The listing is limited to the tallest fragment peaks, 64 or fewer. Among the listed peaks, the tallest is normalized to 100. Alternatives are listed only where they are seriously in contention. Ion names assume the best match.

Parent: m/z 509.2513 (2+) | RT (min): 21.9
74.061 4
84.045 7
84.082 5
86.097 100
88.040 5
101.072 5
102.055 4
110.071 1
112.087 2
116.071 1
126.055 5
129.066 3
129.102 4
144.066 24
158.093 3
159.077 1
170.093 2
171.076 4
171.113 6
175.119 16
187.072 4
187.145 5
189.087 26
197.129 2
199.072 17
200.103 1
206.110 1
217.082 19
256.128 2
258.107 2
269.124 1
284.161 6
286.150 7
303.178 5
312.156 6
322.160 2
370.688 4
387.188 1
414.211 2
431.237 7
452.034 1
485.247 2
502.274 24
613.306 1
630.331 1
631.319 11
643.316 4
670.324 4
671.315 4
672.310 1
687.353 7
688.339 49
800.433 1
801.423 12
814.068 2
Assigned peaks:
86.097,imm. L/I
688.339,y6
189.087,a2
502.274,y4
217.082,b2
199.072,b2-H2O
175.119,y1
801.423,y7
631.319,y5
431.237,y3
84.045,imm. Q-NH3
286.150,y2-NH3
312.156,b3-H2O
171.113,LG internal
101.072,imm. Q
303.178,y2
88.040,a1
74.061,imm. T
671.315,y6-NH3
187.072,GQ[Deamidated] internal
158.093,y1-NH3
112.087,imm. R-NH3
485.247,y4-NH3
414.211,y3-NH3
258.107,GQ[Deamidated]A internal
200.103,AQ internal
159.077,GQ[Deamidated]-CO internal
387.188,b4
Interpretation: DTLGQ[Deamidated]AQQR
Estimated confidence: near certain
Not ruled out: nothing close
Modifications: deamidation on Q5 | Intensity explained: 78% | Bond coverage: 7 of 8 | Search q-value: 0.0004 | From protein: Calcium-binding and coiled-coil domain-containing protein 1 (CALCOCO1, Q9P1Z2) | Precursor neutral mass: 1016.488 Da | Stretches of unproven order: D1-T2

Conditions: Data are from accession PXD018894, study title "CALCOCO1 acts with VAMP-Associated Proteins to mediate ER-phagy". Sample: Homo sapiens. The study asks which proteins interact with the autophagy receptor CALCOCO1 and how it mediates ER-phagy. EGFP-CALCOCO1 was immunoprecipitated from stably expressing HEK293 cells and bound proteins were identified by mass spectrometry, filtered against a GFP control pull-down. Digestion of the proteins employed trypsin. Setup: Q Exactive, HCD.